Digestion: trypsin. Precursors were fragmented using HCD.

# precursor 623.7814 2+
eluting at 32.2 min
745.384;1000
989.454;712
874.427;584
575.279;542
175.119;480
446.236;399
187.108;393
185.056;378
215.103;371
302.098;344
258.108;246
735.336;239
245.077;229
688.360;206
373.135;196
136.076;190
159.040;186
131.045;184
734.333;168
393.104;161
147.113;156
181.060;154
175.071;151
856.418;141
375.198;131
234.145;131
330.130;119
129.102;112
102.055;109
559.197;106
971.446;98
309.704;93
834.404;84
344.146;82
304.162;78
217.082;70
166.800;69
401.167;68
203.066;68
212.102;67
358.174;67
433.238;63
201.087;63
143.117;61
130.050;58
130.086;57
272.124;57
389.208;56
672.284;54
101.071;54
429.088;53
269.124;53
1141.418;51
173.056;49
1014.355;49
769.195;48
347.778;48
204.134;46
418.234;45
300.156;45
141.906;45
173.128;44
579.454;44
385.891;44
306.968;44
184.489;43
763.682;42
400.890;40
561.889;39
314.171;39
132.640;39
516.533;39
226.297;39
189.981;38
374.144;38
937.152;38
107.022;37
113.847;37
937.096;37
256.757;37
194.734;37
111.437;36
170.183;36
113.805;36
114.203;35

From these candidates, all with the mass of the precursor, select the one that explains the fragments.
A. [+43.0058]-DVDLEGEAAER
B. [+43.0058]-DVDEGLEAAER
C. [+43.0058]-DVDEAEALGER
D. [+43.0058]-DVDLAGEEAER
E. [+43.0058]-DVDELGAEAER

Best fit: B
The b and y ions that match come to 11 for A, 14 for B, 8 for C, 8 for D and 11 for E.

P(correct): 99%
Peak labels:
y1 175.119
y2 304.162
y3 375.198
y4 446.236
y5 575.279
y6 688.360
y7 745.384
y8 874.427
y9 989.454
b1 159.040
b2 258.108
b3 373.135
b5 559.197
b6 672.284
y3-17 358.174
y8-18 856.418
y9-18 971.446
a1 131.045
int VD-28 187.108
int EA 201.087
int VD 215.103
int DE-28 217.082
int DE 245.077
int EAA 272.124
int EGL 300.156
int DEG 302.098
int LEA 314.171
int VDE 344.146
int VDEG 401.167
immonium E 102.055